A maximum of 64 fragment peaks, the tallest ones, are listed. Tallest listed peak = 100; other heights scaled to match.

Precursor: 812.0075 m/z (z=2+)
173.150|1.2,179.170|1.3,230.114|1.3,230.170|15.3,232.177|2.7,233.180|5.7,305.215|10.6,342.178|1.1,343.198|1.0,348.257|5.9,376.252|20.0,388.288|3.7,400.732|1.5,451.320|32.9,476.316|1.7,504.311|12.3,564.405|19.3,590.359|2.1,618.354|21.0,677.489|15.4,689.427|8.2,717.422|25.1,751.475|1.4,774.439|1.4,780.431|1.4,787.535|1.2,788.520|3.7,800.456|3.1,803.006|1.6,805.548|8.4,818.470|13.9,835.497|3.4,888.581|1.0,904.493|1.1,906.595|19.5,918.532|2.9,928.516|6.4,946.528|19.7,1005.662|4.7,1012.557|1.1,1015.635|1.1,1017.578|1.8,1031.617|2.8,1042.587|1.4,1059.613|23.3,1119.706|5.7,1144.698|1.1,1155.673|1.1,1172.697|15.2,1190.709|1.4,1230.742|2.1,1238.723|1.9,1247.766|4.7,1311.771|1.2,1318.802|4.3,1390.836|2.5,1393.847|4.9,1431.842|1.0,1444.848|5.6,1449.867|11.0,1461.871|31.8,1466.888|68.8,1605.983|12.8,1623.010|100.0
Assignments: [(451.320, "y1 +K[TMTpro]"), (564.405, "y2 +L"), (677.489, "y3 +L"), (805.548, "y4 +Q"), (906.595, "y5 +T"), (1005.662, "y6 +V"), (1119.706, "y7 +N"), (1247.766, "y8 +Q"), (376.252, "b1 +[TMTpro]-A"), (504.311, "b2 +Q"), (618.354, "b3 +N"), (717.422, "b4 +V"), (818.470, "b5 +T"), (946.528, "b6 +Q"), (1059.613, "b7 +L"), (1172.697, "b8 +L"), (787.535, "y4-H2O"), (788.520, "y4-NH3"), (888.581, "y5-H2O"), (1230.742, "y8-NH3"), (800.456, "b5-H2O"), (928.516, "b6-H2O"), (1042.587, "b7-NH3"), (1155.673, "b8-NH3"), (348.257, "a1"), (476.316, "a2"), (590.359, "a3"), (689.427, "a4"), (918.532, "a6"), (1031.617, "a7"), (1144.698, "a8"), (803.006, "p-H2O++"), (1623.010, "p"), (230.114, "TQ internal"), (342.178, "QNV internal"), (343.198, "TQL internal"), (305.215, "intact tag")]
Candidate peptides:
#1 [TMTpro]-AQNVTQLLK[TMTpro] - high
PTMs: a TMTpro tag on the N-terminus and a TMTpro tag on K9
Theoretical neutral mass: 1622.0012 Da
Precursor error: -0.5 ppm
Share of listed intensity explained: 69%
Backbone bonds with an ion: 8 of 8
Neutral mass: 1622.000 Da
Order not shown by the fragments: none

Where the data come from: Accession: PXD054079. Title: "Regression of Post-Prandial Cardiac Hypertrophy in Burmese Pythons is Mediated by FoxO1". Sample organism: Python bivittatus. Experimental condition: material: heart ventricle tissue; mixed: pooled feeding timepoints (TMT multiplex). The protease here was trypsin. Tandem mass spectra were obtained on Q Exactive HF-X. These are deconvoluted peaks, so an ion of higher charge, the precursor included, can appear at its 1+ m/z.